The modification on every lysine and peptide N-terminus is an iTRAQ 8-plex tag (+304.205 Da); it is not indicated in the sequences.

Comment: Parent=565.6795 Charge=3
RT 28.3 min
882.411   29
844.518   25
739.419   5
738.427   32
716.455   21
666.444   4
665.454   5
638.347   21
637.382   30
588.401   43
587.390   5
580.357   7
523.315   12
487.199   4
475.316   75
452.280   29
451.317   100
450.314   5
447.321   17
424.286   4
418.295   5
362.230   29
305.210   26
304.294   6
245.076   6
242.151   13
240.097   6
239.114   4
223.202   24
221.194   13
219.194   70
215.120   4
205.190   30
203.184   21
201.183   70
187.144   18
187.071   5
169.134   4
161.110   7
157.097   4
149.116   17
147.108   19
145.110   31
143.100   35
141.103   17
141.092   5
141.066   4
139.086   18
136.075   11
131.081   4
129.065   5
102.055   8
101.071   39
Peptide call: GLLQQLTGEK
Probability: 0.99
Other candidates: none close
PTMs: only the fixed ones | Molecular formula: C61[13C]14H131N19[15N]2O22 | Calculated mass: 1694.0188 Da | Mass error: -1.3 ppm | Share of listed intensity explained: 43% | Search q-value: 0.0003 | From protein: Neurofilament heavy (A0A3Q1EVI8) | Taxon: Acanthochromis polyacanthus | Precursor neutral mass: 1694.017 Da
Annotated peaks:
101.071,Imm-Q
102.055,Imm-E
305.210,cleaved tag
362.230,b1+
447.321,a2+
451.317,y1+
475.316,b2+
580.357,y2+
588.401,b3+
637.382,y3+
716.455,b4+
738.427,y4+
844.518,b5+

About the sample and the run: Taxonomy: Acanthochromis polyacanthus. The sample: material: whole brain; time: juvenile, 5 weeks old; extract: protein, tryptic peptides, SCX fractionated; mixed channels: control and elevated CO2 (short-term, long-term, inter-generational) for sensitive and tolerant parental phenotypes. The digest was prepared with trypsin. The instrument was Q Exactive HF.